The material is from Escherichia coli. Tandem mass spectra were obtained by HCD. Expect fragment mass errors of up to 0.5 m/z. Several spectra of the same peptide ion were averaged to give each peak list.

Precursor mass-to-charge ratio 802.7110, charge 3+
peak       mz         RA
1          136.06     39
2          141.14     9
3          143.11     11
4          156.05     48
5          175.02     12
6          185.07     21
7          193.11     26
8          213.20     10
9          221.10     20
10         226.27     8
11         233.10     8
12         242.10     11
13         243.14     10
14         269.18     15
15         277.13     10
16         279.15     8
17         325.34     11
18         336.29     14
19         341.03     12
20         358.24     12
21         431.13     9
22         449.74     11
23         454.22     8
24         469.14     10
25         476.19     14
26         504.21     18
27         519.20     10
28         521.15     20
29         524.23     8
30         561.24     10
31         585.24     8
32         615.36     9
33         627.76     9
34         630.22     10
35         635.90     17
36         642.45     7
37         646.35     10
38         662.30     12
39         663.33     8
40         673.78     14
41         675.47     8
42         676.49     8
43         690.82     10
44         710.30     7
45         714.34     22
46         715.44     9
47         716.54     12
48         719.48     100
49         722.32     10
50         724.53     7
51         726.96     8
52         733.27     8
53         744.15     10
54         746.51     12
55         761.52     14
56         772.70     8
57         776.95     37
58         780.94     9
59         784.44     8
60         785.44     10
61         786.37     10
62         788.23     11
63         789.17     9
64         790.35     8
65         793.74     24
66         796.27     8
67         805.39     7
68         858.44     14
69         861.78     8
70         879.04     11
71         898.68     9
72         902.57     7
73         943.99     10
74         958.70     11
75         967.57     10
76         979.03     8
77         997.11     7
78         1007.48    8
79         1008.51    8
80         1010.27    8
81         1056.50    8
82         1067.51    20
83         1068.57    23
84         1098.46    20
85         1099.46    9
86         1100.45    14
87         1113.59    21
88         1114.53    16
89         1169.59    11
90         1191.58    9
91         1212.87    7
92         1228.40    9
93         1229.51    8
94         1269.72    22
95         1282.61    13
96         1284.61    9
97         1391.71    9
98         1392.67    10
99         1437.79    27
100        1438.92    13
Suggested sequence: GYDNAGLYDPAGVGGTHVMYVLH
Probability correct: 99%
Other contenders: none found
Modifications: none | Calculated monoisotopic mass: 2405.1110 Da | Share of listed intensity explained: 39% | Bond coverage: 15 of 22 | From protein: Formate dehydrogenase-O iron-sulfur subunit (fdoH, P0AAJ5) | Residues: 207-229 | Residues the ladder does not order: G1-Y2, G6-L7, P10-A11, G12-V13, G15-T16, M19-V21
Matched peaks: 136.06 is imm. Y | 156.05 is y1 | 193.11 is a2 | 221.10 is b2 | 269.18 is y2 | 336.29 is b3 | 449.74 is y7++ | 504.21 is b5-NH3 | 521.15 is b5 | 561.24 is b6-NH3 | 662.30 is y5 | 710.30 is y14-H2O++ | 719.48 is y14++ | 761.52 is y6 | 776.95 is y15++ | 858.44 is y16++ | 979.03 is y19++ | 1056.50 is y9 | 1113.59 is y10 | 1114.53 is y10 13C | 1269.72 is y12 | 1437.79 is y14 | 1438.92 is y14 13C